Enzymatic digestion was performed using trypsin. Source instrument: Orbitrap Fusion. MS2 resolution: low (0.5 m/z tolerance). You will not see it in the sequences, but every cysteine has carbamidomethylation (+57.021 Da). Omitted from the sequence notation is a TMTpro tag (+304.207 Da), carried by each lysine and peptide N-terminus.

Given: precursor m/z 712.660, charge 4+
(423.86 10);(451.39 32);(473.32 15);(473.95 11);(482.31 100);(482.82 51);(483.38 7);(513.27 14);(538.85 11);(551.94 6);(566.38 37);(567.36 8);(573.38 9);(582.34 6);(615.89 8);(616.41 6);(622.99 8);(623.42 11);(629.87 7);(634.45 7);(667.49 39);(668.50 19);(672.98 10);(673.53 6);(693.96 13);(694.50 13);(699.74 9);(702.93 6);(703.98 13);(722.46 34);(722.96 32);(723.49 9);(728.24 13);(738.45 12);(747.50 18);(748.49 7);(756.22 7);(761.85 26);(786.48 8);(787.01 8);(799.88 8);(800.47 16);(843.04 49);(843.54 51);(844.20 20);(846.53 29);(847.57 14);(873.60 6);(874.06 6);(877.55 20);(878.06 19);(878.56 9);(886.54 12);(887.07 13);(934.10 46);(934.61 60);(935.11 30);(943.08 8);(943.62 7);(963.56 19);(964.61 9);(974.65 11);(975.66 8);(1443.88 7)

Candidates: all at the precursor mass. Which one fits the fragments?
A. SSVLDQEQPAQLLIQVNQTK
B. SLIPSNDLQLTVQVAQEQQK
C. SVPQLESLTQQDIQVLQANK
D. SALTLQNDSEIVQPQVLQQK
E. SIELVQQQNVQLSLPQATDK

SIELVQQQNVQLSLPQATDK, listed as E. Matches (b and y ions) = 4 for A, 4 for B, 2 for C, 1 for D and 15 for E.

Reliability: 0.99
Interpreted peaks: 451.39 [y1], 566.38 [y2], 667.49 [y3], 738.45 [y4], 963.56 [y6], 482.31 [y6^2], 538.85 [y7^2], 582.34 [y8^2], 702.93 [y10^2], 873.60 [y13^2], 634.45 [b3], 747.50 [b4], 846.53 [b5], 423.86 [b5^2], 974.65 [b6], 551.94 [b7^2], 615.89 [b8^2], 672.98 [b9^2], 1443.88 [b10], 722.46 [b10^2], 786.48 [b11^2], 843.04 [b12^2], 886.54 [b13^2], 943.08 [b14^2], 693.96 [y10-H2O^2], 800.47 [y12-H2O^2], 616.41 [b3-H2O], 877.55 [b13-H2O^2], 934.10 [b14-H2O^2], 567.36 [y2 M+1], 668.50 [y3 M+1], 748.49 [b4 M+1], 847.57 [b5 M+1], 964.61 [y6 M+1], 975.66 [b6 M+1]